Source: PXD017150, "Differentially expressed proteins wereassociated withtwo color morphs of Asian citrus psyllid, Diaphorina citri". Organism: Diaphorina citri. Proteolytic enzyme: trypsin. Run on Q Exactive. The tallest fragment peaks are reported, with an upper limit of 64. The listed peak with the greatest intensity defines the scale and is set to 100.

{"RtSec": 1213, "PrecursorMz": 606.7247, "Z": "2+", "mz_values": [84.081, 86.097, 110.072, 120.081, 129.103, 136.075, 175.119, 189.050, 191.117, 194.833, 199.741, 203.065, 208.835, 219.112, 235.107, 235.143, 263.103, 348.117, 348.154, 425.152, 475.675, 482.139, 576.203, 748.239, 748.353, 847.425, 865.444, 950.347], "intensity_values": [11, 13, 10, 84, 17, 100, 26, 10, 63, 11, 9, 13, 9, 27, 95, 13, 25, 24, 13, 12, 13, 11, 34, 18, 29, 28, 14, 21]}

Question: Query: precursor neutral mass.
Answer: Mass (neutral) 1211.435 Da, computed as (m/z − 1.00728) × 2.

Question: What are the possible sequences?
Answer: DFTTGDHC[Methylthio]DR
Conf.: 0.99

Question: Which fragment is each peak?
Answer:
immonium H 110.072
immonium F 120.081
y1+ 175.119
a2+ 235.107
b2+ 263.103
y7++ 425.152
y8++ 475.675
y4+ 576.203
y8+ 950.347

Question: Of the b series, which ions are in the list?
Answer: b2.

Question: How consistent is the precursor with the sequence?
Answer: Taking 606.7241 as the calculated m/z, the error equals +1.1 ppm.

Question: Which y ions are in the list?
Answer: y1, y4, y7 and y8.

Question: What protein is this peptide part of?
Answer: Basement membrane-specific heparan sulfate proteoglycan core protein (LOC103509453, A0A3Q0ITJ2), residues 917 to 926.